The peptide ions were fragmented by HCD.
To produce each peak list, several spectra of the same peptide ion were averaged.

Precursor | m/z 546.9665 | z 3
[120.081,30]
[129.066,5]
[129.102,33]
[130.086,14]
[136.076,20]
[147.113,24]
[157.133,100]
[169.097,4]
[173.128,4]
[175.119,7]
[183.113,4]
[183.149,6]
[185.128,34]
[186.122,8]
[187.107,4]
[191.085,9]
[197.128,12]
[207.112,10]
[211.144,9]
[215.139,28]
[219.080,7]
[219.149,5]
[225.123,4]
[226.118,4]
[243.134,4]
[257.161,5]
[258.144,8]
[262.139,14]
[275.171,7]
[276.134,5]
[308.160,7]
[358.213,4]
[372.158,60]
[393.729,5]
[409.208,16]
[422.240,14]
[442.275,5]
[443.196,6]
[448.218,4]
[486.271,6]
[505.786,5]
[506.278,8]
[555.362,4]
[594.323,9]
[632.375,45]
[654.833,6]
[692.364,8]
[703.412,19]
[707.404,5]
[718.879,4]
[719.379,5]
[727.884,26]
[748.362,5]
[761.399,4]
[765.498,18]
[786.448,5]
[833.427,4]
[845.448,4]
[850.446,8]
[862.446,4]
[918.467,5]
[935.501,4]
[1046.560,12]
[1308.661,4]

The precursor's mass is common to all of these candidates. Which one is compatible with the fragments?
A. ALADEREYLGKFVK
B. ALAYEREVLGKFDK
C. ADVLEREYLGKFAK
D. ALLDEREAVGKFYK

Result: B, ALAYEREVLGKFDK. Matching b and y ions: 5 for A, 8 for B, 2 for C and 3 for D.

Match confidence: 99%
Peak annotations: y_1+ (147.113); y_2+ (262.139); y_3+ (409.208); y_5+ (594.323); y_6+ (707.404); y_11++ (692.364); y_12++ (727.884); b_2+ (185.128); y_1-H2O+ (129.102); y_1-NH3+ (130.086); y_12-H2O++ (718.879); a_2+ (157.133); GK internal (186.122); GKFD internal (448.218); Imm-F (120.081); Imm-Y (136.076); y_12-H2O++ M+1 (719.379)